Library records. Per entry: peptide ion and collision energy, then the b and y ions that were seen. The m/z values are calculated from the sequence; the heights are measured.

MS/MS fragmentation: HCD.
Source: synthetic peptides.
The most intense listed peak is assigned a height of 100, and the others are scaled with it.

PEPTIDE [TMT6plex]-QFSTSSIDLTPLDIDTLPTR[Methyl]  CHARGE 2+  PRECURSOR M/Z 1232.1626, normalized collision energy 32
189.135 16 y_1+
358.229 73 b_1+
387.235 28 y_3+
500.319 8 y_4+
505.297 38 b_2+
592.329 27 b_3+
601.367 100 y_5+
693.377 24 b_4+
716.394 10 y_6+
780.409 21 b_5+
829.478 76 y_7+
867.441 30 b_6+
944.505 11 y_8+
980.525 27 b_7+
1095.552 80 b_8+
1154.642 61 y_10+
1208.636 37 b_9+
1255.689 20 y_11+
1309.684 64 b_10+
1368.773 42 y_12+
1483.800 19 y_13+
1596.884 7 y_14+
1634.848 22 b_13+
1683.916 8 y_15+
1770.948 8 y_16+
1862.958 9 b_15+
1871.996 4 y_17+
1959.028 6 y_18+

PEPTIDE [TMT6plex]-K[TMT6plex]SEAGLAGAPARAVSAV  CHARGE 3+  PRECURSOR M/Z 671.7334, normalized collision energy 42
118.086 11 y_1+
189.123 10 y_2+
276.155 3 y_3+
294.218 13 b_1++
337.734 13 b_2++
385.730 1 y_8++
402.255 79 b_3++
437.774 34 b_4++
466.284 100 b_5++
522.826 39 b_6++
558.345 27 b_7++
586.856 52 b_8++
602.362 2 y_6+
622.374 38 b_9++
673.399 2 y_7+
674.460 1 b_2+
706.419 4 b_11++
770.452 19 y_8+
784.470 1 b_12++
803.503 4 b_3+
841.489 5 y_9+
869.522 1 b_14++
874.540 3 b_4+
898.510 20 y_10+
931.561 9 b_5+
969.548 20 y_11+
1044.645 3 b_6+
1082.632 4 y_12+
1115.682 2 b_7+
1139.653 7 y_13+
1172.704 3 b_8+
1210.690 7 y_14+
1243.741 4 b_9+
1339.733 1 y_15+
1426.765 1 y_16+

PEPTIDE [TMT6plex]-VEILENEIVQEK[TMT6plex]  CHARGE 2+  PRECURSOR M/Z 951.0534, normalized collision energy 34
329.239 45 b_1+
376.276 61 y_1+
458.281 100 b_2+
505.318 38 y_2+
571.365 64 b_3+
633.377 49 y_3+
684.449 45 b_4+
732.445 46 y_4+
813.492 38 b_5+
845.529 20 y_5+
927.535 18 b_6+
974.572 13 y_6+
1056.578 49 b_7+
1088.615 23 y_7+
1169.661 28 b_8+
1217.657 22 y_8+
1268.730 23 b_9+
1330.742 18 y_9+
1396.788 8 b_10+
1443.826 10 y_10+
1525.831 7 b_11+
1572.868 13 y_11+

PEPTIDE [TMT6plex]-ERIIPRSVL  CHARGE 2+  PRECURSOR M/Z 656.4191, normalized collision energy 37
132.102 6 y_1+
231.170 13 y_2+
359.213 29 b_1+
371.245 13 b_4++
419.771 6 b_5++
474.303 6 y_4+
477.316 100 y_8++
497.822 97 b_6++
515.314 35 b_2+
541.338 35 b_7++
571.356 32 y_5+
590.872 55 b_8++
628.398 16 b_3+
684.440 23 y_6+
741.482 26 b_4+
797.524 39 y_7+
953.625 10 y_8+